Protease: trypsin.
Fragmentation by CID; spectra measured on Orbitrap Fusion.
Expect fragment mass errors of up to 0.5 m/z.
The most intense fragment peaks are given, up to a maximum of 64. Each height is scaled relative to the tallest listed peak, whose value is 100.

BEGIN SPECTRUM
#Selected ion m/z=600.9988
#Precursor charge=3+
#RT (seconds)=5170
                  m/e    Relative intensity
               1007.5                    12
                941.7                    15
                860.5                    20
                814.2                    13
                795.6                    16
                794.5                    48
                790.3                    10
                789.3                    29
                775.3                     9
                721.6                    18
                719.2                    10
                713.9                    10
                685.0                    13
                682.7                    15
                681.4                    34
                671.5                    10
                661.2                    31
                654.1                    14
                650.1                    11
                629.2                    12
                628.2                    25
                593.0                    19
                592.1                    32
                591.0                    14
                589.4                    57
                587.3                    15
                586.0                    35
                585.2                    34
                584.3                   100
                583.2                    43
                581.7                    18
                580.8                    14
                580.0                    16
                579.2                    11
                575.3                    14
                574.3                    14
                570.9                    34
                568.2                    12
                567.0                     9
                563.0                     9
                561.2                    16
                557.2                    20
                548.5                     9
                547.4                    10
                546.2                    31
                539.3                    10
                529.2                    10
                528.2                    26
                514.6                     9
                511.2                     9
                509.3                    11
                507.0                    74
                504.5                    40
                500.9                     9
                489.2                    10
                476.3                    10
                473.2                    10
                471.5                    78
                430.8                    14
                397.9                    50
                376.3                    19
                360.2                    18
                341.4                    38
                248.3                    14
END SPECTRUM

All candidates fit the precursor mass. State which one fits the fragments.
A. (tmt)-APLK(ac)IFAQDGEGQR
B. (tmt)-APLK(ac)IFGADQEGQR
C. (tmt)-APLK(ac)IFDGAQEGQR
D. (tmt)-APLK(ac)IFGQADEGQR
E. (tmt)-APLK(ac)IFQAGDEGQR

A, peptide (tmt)-APLK(ac)IFAQDGEGQR. Matched b and y ions by option: 22 for A, 17 for B, 19 for C, 16 for D and 18 for E.

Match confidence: 99%
Annotated peaks: b6(2+) at 471.5 | b7(2+) at 507.0 | b5(2+) at 397.9 | b5 at 794.5 | y9(2+) at 504.5 | b4(2+) at 341.4 | b4 at 681.4 | b8(2+) at 570.9 | y5 at 546.2 | y6 at 661.2 | y7 at 789.3 | y5-H2O at 528.2 | b11(2+) at 721.6 | y3 at 360.2 | y10(2+) at 561.2 | b5+i at 795.6 | y8(2+) at 430.8 | b13(2+) at 814.2 | y9 at 1007.5 | y4 at 489.2 | y5+i at 547.4 | y7+i at 790.3 | b3 at 511.2